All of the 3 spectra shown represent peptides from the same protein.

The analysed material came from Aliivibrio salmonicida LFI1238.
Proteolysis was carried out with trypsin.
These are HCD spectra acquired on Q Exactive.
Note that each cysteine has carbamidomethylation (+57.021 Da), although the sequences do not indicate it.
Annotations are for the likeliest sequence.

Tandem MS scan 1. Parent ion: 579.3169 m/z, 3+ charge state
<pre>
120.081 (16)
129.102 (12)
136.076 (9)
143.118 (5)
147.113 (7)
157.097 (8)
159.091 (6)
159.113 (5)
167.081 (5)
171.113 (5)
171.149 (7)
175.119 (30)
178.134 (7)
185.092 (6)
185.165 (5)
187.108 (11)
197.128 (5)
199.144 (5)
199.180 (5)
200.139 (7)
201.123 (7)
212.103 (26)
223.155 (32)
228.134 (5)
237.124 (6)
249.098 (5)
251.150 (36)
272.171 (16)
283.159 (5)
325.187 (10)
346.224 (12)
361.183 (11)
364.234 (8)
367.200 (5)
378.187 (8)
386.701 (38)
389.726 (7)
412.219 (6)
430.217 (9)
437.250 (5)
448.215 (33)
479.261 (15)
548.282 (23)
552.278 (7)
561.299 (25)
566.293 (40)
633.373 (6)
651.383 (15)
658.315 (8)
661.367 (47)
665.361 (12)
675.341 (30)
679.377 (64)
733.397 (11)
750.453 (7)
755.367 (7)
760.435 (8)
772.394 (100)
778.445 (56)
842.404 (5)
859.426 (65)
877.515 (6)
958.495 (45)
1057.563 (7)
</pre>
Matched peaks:
* 175.12 = y(1)
* 361.18 = y(3)
* 448.22 = y(4)
* 561.30 = y(5)
* 675.34 = y(6)
* 772.39 = y(7)
* 386.70 = y(7)²⁺
* 859.43 = y(8)
* 430.22 = y(8)²⁺
* 958.50 = y(9)
* 1057.56 = y(10)
* 251.15 = b(2)
* 364.23 = b(3)
* 479.26 = b(4)
* 566.29 = b(5)
* 679.38 = b(6)
* 778.45 = b(7)
* 389.73 = b(7)²⁺
* 877.52 = b(8)
* 658.32 = y(6)-NH3
* 755.37 = y(7)-NH3
* 378.19 = y(7)-NH3²⁺
* 842.40 = y(8)-NH3
* 346.22 = b(3)-H2O
* 548.28 = b(5)-H2O
* 661.37 = b(6)-H2O
* 760.44 = b(7)-H2O
* 223.16 = a(2)
* 651.38 = a(6)
* 750.45 = a(7)
* 157.10 = int. SP-CO
* 159.11 = int. VS-CO
* 167.08 = int. SP-H2O
* 171.15 = int. VV-CO
* 185.09 = int. SP
* 187.11 = int. VS
* 199.14 = int. VV
* 200.14 = int. NL-CO
* 201.12 = int. SI
* 212.10 = int. PN
* 228.13 = int. NL
* 325.19 = int. PNL
* 412.22 = int. SPNL
Match: HILDSIVVSPNLSGER (confidence 99%)

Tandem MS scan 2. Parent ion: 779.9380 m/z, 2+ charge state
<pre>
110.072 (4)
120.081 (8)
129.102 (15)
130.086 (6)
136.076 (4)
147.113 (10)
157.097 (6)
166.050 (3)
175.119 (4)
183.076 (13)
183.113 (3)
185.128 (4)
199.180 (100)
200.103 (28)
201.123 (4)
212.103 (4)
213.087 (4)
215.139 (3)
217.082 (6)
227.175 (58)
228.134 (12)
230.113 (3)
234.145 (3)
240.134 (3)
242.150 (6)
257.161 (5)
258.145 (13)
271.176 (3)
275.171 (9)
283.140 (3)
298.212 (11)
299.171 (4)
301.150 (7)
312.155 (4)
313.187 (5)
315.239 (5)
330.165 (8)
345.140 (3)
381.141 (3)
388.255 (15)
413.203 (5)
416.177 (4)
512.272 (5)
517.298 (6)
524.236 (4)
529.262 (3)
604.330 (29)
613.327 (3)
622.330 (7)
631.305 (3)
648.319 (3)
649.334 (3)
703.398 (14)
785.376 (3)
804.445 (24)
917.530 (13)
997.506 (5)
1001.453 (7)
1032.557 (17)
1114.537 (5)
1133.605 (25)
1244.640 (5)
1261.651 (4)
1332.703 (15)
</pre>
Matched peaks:
* 147.11 = y(1)
* 275.17 = y(2)
* 388.26 = y(3)
* 517.30 = y(4)
* 604.33 = y(5)
* 703.40 = y(6)
* 804.45 = y(7)
* 917.53 = y(8)
* 1032.56 = y(9)
* 1133.61 = y(10)
* 1332.70 = y(12)
* 227.18 = b(2)
* 298.21 = b(3)
* 129.10 = y(1)-H2O
* 130.09 = y(1)-NH3
* 257.16 = y(2)-H2O
* 258.15 = y(2)-NH3
* 1244.64 = y(11)-NH3
* 622.33 = y(11)-H2O²⁺
* 199.18 = a(2)
* 183.11 = int. TV-H2O
* 185.13 = int. IA
* 200.10 = int. AQ
* 201.12 = int. TV
* 212.10 = int. QT-H2O
* 215.14 = int. LT
* 217.08 = int. TD
* 230.11 = int. QT
* 242.15 = int. LQ
* 283.14 = int. AQT-H2O
* 301.15 = int. AQT
* 312.16 = int. TDL-H2O
* 313.19 = int. IAQ
* 330.17 = int. TDL
* 345.14 = int. QTD
* 416.18 = int. AQTD
Match: LIAQTDLTVSELQK (confidence 99%)

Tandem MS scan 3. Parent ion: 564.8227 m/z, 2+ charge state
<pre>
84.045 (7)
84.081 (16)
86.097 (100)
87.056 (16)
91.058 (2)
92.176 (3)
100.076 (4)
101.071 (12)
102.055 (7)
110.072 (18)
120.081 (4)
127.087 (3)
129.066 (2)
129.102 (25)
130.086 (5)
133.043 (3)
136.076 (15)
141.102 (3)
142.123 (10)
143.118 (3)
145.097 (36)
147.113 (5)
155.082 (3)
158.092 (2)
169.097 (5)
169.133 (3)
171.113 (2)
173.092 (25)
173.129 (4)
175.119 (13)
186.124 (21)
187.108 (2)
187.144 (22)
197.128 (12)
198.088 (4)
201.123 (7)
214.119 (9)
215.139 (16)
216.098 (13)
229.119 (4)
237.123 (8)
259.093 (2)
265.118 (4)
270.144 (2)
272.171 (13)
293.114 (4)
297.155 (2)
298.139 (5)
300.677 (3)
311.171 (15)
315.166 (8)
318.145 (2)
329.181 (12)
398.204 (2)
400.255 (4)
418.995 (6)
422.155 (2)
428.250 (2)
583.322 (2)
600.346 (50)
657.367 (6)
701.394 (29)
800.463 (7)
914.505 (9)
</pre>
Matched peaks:
* 175.12 = y(1)
* 600.35 = y(5)
* 300.68 = y(5)²⁺
* 701.39 = y(6)
* 800.46 = y(7)
* 914.51 = y(8)
* 215.14 = b(2)
* 329.18 = b(3)
* 428.25 = b(4)
* 158.09 = y(1)-NH3
* 583.32 = y(5)-NH3
* 197.13 = b(2)-H2O
* 311.17 = b(3)-H2O
* 187.14 = a(2)
* 400.26 = a(4)
* 173.13 = int. VT-CO
* 186.12 = int. NV-CO
* 198.09 = int. TN-H2O
* 201.12 = int. VT
* 214.12 = int. NV
* 216.10 = int. TN
* 297.16 = int. TNV-H2O
* 315.17 = int. TNV
* 84.05 = imm Q-NH3
* 86.10 = imm L/I
* 87.06 = imm N
* 101.07 = imm Q
Match: ITNVTPIQSR (confidence 99%)

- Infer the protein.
  Ribosomal RNA small subunit methyltransferase G (gidB, B6EHU7).

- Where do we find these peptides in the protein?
  LIAQTDLTVSELQK (11-24), HILDSIVVSPNLSGER (56-71), ITNVTPIQSR (117-126).

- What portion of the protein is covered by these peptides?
  40 of 209 residues (19%).